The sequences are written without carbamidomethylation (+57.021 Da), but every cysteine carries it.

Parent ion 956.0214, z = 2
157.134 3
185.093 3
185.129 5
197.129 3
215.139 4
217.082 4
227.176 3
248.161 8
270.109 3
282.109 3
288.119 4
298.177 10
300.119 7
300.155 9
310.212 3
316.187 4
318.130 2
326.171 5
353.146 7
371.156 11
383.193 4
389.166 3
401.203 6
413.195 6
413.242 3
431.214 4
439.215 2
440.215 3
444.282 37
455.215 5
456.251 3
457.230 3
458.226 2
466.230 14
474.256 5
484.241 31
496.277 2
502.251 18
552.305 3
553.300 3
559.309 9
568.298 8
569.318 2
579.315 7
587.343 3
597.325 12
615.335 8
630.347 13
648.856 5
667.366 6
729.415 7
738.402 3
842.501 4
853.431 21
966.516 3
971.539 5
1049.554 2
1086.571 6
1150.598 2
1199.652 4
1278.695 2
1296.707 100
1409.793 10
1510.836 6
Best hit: IADTTLPLDELVADPVTK
Confidence in the match: 99%
Not ruled out: none in contention
Mods: none
Calculated monoisotopic mass: 1910.0248 Da
Share of listed intensity explained: 79%
Source protein: Bifunctional protein PutA (putA, A0A6L9JJ78)
Organism: Photorhabdus laumondii
Precursor neutral mass: 1910.028 Da
Fragment assignments:
157.134: a(2)+
185.129: b(2)+
197.129: internal PV
215.139: internal TL
217.082: internal DT
248.161: y(2)+
270.109: internal ADT-H2O
288.119: internal ADT
298.177: internal PVT
300.119: internal DTT-H2O
300.155: b(3)+
316.187: internal TTL
318.130: internal DTT
326.171: internal PLD
383.193: b(4)-H2O+
389.166: internal ADTT
401.203: b(4)+
413.242: internal TTLP
431.214: internal DTTL
444.282: y(4)+
455.215: internal PLDE
457.230: internal DELV
474.256: a(5)+
484.241: b(5)-H2O+
502.251: b(5)+
559.309: y(5)+
568.298: internal PLDEL
587.343: a(6)+
597.325: b(6)-H2O+
615.335: b(6)+
630.347: y(6)+
648.856: y(12)++
667.366: internal PLDELV
729.415: y(7)+
842.501: y(8)+
971.539: y(9)+
1086.571: y(10)+
1199.652: y(11)+
1278.695: y(12)-H2O+
1296.707: y(12)+
1409.793: y(13)+
1510.836: y(14)+

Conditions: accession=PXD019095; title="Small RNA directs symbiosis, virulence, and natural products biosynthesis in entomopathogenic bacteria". The sample was sourced from Photorhabdus laumondii. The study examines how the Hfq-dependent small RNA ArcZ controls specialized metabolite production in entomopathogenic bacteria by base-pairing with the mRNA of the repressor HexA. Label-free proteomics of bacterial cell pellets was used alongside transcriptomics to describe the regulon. enzyme=trypsin. Run on Q Exactive.